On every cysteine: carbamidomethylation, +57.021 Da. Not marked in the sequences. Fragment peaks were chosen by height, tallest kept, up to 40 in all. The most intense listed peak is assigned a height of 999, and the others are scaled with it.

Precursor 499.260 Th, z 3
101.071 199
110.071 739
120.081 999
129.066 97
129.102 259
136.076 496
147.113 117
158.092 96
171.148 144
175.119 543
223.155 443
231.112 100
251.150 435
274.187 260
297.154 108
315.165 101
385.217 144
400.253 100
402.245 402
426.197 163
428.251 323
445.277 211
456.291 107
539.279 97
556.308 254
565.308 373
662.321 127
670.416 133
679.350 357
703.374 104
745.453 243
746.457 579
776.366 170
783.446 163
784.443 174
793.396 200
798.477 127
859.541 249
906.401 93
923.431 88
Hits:
* KGEIQFNNYQVR (99%)
Modified residues: none | Cleavages seen: 9 of 11 | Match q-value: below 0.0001 | Measured neutral mass: 1494.758 Da
Peak assignments: 101.071: Q immonium | 120.081: F immonium | 136.076: Y immonium | 158.092: y1-NH3 | 175.119: y1 | 274.187: y2 | 297.154: b3-H2O | 315.165: b3 | 385.217: y3-NH3 | 400.253: a4 | 402.245: y3 | 428.251: b4 | 539.279: b5-NH3 | 556.308: b5 | 565.308: y4 | 662.321: y5-NH3 | 679.350: y5 | 703.374: b6 | 776.366: y6-NH3 | 793.396: y6 | 923.431: y7-NH3

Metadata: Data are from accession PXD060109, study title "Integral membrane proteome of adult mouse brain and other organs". Sample organism: Mus musculus. Conditions of this sample: genotype: wild type; material: kidney; extract: integral membrane fraction (carbonate-extracted); time: adult. Protease for the digest: trypsin.